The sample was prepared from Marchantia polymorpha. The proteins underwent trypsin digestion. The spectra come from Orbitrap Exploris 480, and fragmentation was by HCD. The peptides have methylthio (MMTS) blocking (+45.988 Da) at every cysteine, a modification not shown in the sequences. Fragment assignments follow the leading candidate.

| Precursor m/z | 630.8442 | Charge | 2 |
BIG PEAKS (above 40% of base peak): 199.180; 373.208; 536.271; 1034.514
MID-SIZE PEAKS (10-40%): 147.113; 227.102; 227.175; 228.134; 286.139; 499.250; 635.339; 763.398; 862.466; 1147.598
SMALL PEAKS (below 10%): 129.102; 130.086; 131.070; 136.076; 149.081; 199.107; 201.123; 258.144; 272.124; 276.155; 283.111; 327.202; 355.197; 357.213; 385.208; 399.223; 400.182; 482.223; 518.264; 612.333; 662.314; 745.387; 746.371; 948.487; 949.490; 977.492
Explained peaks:
y1-H2O	129.102
y1-NH3	130.086
immonium Y	136.076
y1	147.113
internal PE-CO	199.107
a2	199.180
internal PE	227.102
b2	227.175
internal VQ	228.134
y2-H2O	258.144
internal GDV	272.124
y2	276.155
internal LGD	286.139
internal VQV	327.202
y3-H2O	355.197
y3	373.208
internal LGDV	385.208
b4	399.223
internal GDVQ	400.182
y4-H2O	518.264
y4	536.271
y5	635.339
y6-H2O	745.387
y6-NH3	746.371
y6	763.398
y7	862.466
y8	977.492
y9	1034.514
y10	1147.598
First choice: LLGDVQVYPEK
Certainty: 99%
PTMs: none
Molecular formula: C58H93N13O18
Precursor mass error: -1.8 ppm
Protein match: Tr-type G domain-containing protein (AXG93_1040s1360, A0A176VGF7)
Taxon: Marchantia polymorpha
Stretches of unproven order: none